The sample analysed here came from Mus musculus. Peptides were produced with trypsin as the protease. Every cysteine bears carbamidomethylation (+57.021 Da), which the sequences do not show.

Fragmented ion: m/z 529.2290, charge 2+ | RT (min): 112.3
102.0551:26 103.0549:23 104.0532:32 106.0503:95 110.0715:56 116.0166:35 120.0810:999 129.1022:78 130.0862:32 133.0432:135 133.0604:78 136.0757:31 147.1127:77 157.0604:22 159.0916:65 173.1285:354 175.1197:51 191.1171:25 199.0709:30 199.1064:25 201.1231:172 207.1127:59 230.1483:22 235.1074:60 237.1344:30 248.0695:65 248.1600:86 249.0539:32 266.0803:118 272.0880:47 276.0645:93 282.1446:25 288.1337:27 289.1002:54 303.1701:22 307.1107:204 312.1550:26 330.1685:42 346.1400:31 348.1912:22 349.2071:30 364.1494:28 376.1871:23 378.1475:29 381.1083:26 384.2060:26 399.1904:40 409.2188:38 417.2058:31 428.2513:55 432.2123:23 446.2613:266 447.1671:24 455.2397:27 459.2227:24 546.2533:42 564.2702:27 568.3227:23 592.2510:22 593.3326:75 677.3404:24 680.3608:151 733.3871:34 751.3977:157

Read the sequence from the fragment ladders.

Precursor (2+) at m/z 529.2290: neutral mass 1056.443 Da.

The y ions, taken from the C-terminus, build up from water plus a proton (19.018):
y1 106.0503: +87.0325 = S
y2 266.0803: +160.0300 = C(+57.02)
y3 381.1083: +115.0280 = D
What remains between the final y ion and the whole peptide (MH+)? 676.34 = residues left unassigned

b series read N-terminus first; origin at a proton (1.007):
b2 201.1231: +200.1158 = a mass that would fit L/I + S, or T + V
b3 330.1685: +129.0454 = E
b4 417.2058: +87.0373 = S
b5 564.2702: +147.0644 = F
b6 677.3404: +113.0702 = L/I
What is left from the last b ion to MH+ less water: 362.10 = residues left unassigned

Reading, N- to C-terminus: {200.1158}ESFLDCS (unresolved stretches are given as masses). L = Leu or Ile.

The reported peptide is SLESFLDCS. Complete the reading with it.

- SL: calculated 200.116, observed 200.1158
Its calculated mass is 1056.443 Da, and the precursor gives 1056.443.

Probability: 0.99
Assignments:
y1: 106.0503
y2: 266.0803
y3: 381.1083
b2: 201.1231
b3: 330.1685
b4: 417.2058
b5: 564.2702
b6: 677.3404
y2-H2O: 248.0695
b3-H2O: 312.1550
b4-H2O: 399.1904
b5-H2O: 546.2533
a2: 173.1285
internal SF-CO: 207.1127
internal SF: 235.1074
internal DC: 276.0645
internal ESF-H2O: 346.1400
internal SFL: 348.1912
internal ESF: 364.1494
internal FLD: 376.1871
immonium E: 102.0551
immonium F: 120.0810
immonium C(cam): 133.0432